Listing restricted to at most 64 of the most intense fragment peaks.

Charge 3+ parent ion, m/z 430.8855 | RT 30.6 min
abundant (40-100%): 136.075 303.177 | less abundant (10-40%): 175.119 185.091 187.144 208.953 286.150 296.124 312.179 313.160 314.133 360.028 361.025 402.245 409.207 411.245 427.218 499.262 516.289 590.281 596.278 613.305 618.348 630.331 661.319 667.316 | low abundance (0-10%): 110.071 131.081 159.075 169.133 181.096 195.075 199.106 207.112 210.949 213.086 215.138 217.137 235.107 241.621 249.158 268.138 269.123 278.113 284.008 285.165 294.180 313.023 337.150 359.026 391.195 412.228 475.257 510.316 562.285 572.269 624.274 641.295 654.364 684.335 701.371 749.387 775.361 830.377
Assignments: y1 (175.119), y2 (303.177), y3 (402.245), y4 (516.289), y5 (630.331), y6 (701.371), b2 (213.086), b3 (314.133), b4 (427.218), b5 (590.281), b6 (661.319), b7 (775.361), y2-H2O (285.165), y2-NH3 (286.150), y4-NH3 (499.262), y5-NH3 (613.305), y6-NH3 (684.335), b2-H2O (195.075), b3-H2O (296.124), b4-H2O (409.207), b5-H2O (572.269), a2 (185.091), a5 (562.285), internal PT-H2O (181.096), internal TL-CO (187.144), internal PT (199.106), internal YA-CO (207.112), internal TL (215.138), internal YA (235.107), internal PTLY (475.257), imm(Y) (136.075)
Sequences that fit:
#1 DPTLYANNVQR (99%)
Elemental formula: C55H87N17O19; Precursor mass error: -1.3 ppm; Matched intensity: 69%; Source protein: Lysophospholipid acyltransferase LPCAT4 (LPCAT4, Q643R3); Protein positions: 281-291; Taxon: Homo sapiens; Measured neutral mass: 1289.635 Da

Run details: This sample is of Homo sapiens origin. For digestion, trypsin was used. The method of fragmentation was HCD.